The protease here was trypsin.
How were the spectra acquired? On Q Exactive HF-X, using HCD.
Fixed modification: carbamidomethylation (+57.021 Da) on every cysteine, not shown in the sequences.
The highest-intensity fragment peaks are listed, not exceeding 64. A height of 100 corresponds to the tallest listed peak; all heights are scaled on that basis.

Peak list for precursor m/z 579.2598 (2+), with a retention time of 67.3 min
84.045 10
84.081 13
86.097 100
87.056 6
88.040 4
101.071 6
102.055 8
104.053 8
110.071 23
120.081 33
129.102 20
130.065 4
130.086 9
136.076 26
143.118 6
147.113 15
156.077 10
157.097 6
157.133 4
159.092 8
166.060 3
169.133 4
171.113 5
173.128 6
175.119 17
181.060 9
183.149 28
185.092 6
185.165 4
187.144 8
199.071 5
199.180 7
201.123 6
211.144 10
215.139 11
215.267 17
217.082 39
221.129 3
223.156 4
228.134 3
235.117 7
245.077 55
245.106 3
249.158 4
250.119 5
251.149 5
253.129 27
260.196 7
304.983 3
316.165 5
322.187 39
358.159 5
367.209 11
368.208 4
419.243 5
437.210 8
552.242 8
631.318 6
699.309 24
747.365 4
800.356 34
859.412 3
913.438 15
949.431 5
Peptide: DELTFDDFR
Posterior probability: 99%
Lower-ranked matches: none
Chemical formula: C51H72N12O19; Calculated monoisotopic mass: 1156.5037 Da; Error: +1.2 ppm; Explained intensity: 52%; Backbone bonds with an ion: 7 of 8; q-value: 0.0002; Neutral mass: 1156.505 Da
Peak annotations:
84.045 10 imm. E-H2O
84.081 13 unknown
86.097 100 imm. L/I
87.056 6 unknown
88.040 4 a1
101.071 6 unknown
102.055 8 imm. E
104.053 8 unknown
110.071 23 unknown
120.081 33 imm. F
129.102 20 unknown
130.065 4 unknown
130.086 9 unknown
136.076 26 unknown
143.118 6 unknown
147.113 15 unknown
156.077 10 unknown
157.097 6 unknown
157.133 4 unknown
159.092 8 unknown
166.060 3 unknown
169.133 4 unknown
171.113 5 unknown
173.128 6 unknown
175.119 17 y1
181.060 9 unknown
183.149 28 unknown
185.092 6 unknown
185.165 4 unknown
187.144 8 int LT-CO
199.071 5 unknown
199.180 7 unknown
201.123 6 unknown
211.144 10 unknown
215.139 11 int LT
215.267 17 unknown
217.082 39 a2
221.129 3 unknown
223.156 4 unknown
228.134 3 unknown
235.117 7 unknown
245.077 55 b2
245.106 3 unknown
249.158 4 unknown
250.119 5 unknown
251.149 5 unknown
253.129 27 unknown
260.196 7 unknown
304.983 3 unknown
316.165 5 unknown
322.187 39 y2
358.159 5 b3
367.209 11 unknown
368.208 4 unknown
419.243 5 unknown
437.210 8 y3
552.242 8 y4
631.318 6 unknown
699.309 24 y5
747.365 4 unknown
800.356 34 y6
859.412 3 unknown
913.438 15 y7
949.431 5 unknown